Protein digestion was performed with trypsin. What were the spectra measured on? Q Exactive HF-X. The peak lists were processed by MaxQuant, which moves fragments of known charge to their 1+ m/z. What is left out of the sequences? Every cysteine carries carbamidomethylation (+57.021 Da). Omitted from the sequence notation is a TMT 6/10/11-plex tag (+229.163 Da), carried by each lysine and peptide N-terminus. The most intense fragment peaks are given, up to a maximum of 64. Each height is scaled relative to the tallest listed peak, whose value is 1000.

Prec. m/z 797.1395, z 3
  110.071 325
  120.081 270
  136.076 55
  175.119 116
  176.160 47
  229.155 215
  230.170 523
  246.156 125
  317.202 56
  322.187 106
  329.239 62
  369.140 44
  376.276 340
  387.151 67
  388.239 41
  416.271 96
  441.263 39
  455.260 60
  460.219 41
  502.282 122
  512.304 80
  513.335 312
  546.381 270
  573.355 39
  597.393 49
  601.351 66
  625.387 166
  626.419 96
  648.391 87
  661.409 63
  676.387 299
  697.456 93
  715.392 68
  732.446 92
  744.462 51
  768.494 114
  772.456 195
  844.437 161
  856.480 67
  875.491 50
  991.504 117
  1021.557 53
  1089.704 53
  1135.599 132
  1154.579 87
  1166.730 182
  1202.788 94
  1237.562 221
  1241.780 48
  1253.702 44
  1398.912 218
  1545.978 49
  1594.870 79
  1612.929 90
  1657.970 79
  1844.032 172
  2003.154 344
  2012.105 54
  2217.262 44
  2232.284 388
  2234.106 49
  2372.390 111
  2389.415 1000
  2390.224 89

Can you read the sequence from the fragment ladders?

The 3+ precursor ion, m/z 797.1395, has neutral mass 2388.397 Da.

y series (read from the C-terminus; start 19.018, water plus a proton):
y1 376.276: +357.258 = K(+229.16)
y3 546.381: +170.105 = perhaps A + V, or G + L/I (order unknown)
y4 661.409: +115.028 = D
y5 732.446: +71.037 = A
y6 1089.704: +357.258 = K(+229.16)
y7 1202.788: +113.084 = L/I
y9 1398.912: +196.124 = perhaps P + V (order unknown)
y10 1545.978: +147.066 = F
From the last y ion up to MH+: 843.43 = residues not identified by this step

The b series is read from the N-terminus and starts from a proton (1.007):
b1 317.202: +316.195 = S with the terminal +229.16
b2 388.239: +71.037 = A
b3 502.282: +114.043 = N
b4 601.351: +99.069 = V
b5 715.392: +114.041 = N
b6 844.437: +129.045 = E
b7 991.504: +147.067 = F
b? 1657.970: +666.466 = residues not identified by this step
b? 1844.032: +186.062 = perhaps W, or A + D, or E + G (order unknown)
Remainder from the last b ion to MH+ minus water: 527.36 = residues not identified by this step

Reading, N- to C-terminus: SANVNEF<gap 196.124>LKAD<gap 170.105>K (unresolved stretches are given as masses). I and L are not distinguished.

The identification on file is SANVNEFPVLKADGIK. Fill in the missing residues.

196.124: PV, 196.121 by calculation
170.105: GI, 170.106 by calculation
Whole peptide: calculated 2388.399 Da, measured 2388.397.

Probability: 0.99
Ion assignments:
376.276,y1
546.381,y3
661.409,y4
732.446,y5
1089.704,y6
1202.788,y7
1398.912,y9
1545.978,y10
317.202,b1
388.239,b2
502.282,b3
601.351,b4
715.392,b5
844.437,b6
991.504,b7
1657.970,b11
1844.032,b13
573.355,a4
2389.415,prec
120.081,Imm-F
230.170,whole tag